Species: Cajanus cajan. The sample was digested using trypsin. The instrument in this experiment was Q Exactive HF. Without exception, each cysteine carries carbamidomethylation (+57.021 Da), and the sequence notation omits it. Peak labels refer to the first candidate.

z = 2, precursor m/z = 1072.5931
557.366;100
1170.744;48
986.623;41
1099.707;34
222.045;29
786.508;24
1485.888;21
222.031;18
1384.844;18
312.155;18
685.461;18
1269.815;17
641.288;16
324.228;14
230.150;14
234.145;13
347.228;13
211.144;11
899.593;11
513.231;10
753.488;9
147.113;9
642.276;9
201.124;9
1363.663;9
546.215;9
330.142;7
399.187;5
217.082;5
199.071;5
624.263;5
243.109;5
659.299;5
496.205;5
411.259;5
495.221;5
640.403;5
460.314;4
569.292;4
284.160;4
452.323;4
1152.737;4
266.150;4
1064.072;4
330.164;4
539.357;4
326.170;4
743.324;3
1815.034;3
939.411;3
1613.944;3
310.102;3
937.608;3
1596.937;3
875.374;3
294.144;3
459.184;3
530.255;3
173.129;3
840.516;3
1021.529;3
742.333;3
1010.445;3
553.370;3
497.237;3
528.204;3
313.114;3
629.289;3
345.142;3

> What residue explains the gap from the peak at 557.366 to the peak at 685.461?
The gap is 128.095, which matches lysine (K), residue mass 128.095.

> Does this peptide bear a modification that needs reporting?
No.

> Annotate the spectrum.
147.113 (y1); 234.145 (y2); 347.228 (y3); 460.314 (y4); 557.366 (y5); 685.461 (y6); 786.508 (y7); 899.593 (y8); 986.623 (y9); 1099.707 (y10); 1170.744 (y11); 1269.815 (y12); 1384.844 (y13); 1485.888 (y14); 1613.944 (y15); 1815.034 (y17); 217.082 (b2); 330.164 (b3); 659.299 (b6); 875.374 (b8); 539.357 (y5-H2O); 1152.737 (y11-H2O); 199.071 (b2-H2O); 312.155 (b3-H2O); 399.187 (b4-H2O); 513.231 (b5-H2O); 641.288 (b6-H2O); 642.276 (b6-NH3); 742.333 (b7-H2O); 743.324 (b7-NH3); 1064.072 (p-NH3++); 173.129 (int(SI-CO)); 201.124 (int(SI)); 211.144 (int(PL)); 230.150 (int(TK)); 243.109 (int(NQ)); 324.228 (int(PLL)); 330.142 (int(SNQ)); 345.142 (int(QTD)); 411.259 (int(PLLS)); 452.323 (int(KPLL)); 459.184 (int(NQTD))

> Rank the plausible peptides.
ESISNQTDVALSITKPLLSK
Confidence: 99%
Close rivals: none found

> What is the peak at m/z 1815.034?
m/z: 1815.034 | Ion: y17 | Description: the last 17 residues (SNQTDVALSITKPLLSK), charge 1+

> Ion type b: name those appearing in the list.
b2, b3, b6 and b8.